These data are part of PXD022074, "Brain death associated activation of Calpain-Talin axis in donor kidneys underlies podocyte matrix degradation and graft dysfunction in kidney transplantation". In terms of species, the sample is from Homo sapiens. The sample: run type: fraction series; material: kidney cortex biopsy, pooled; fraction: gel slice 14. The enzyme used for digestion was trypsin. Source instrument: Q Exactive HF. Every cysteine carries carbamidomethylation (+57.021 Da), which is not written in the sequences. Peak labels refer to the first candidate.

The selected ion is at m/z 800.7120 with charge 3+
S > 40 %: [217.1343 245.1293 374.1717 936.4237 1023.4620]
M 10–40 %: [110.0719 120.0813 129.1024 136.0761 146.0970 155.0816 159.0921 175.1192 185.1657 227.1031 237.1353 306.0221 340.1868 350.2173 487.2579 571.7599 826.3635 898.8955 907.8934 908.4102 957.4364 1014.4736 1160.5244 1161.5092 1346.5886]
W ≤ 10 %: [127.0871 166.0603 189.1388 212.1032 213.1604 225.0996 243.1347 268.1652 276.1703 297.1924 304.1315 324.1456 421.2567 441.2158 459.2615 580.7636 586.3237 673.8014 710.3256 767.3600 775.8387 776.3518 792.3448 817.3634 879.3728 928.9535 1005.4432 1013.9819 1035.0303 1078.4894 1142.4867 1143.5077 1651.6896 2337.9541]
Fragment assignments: 110.0719 imm(H), 120.0813 imm(F), 136.0761 imm(Y), 146.0970 a1, 159.0921 imm(W), 175.1192 y1, 185.1657 internal-LV-CO, 213.1604 internal-LV, 217.1343 a2, 225.0996 internal-HS, 227.1031 internal-PE, 243.1347 internal-EL, 245.1293 b2, 324.1456 internal-WH, 374.1717 b3, 421.2567 y3, 459.2615 a4, 487.2579 b4, 571.7599 y9-H2O 2+, 580.7636 y9 2+, 586.3237 b5, 673.8014 y10 2+, 710.3256 y5, 775.8387 y12 2+, 817.3634 y13-H2O 2+, 826.3635 y13 2+, 898.8955 y14-H2O 2+, 907.8934 y14 2+, 936.4237 y7, 957.4364 y15 2+, 1005.4432 y8-H2O, 1013.9819 y16 2+, 1023.4620 y8, 1078.4894 y17 2+, 1142.4867 y9-H2O, 1143.5077 y9-NH3, 1160.5244 y9, 1346.5886 y10
Call: [+26.0157]-FAELVYTGFWHSPECEFVR
Conf.: probable, 85%
Close rivals: other, unlikely, 15%
PTMs: an acetaldehyde adduct on the N-terminus; Monoisotopic mass: 2399.1045 Da; Precursor error: +4.0 ppm; Explained intensity: 80%; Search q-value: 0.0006; Neutral mass: 2399.114 Da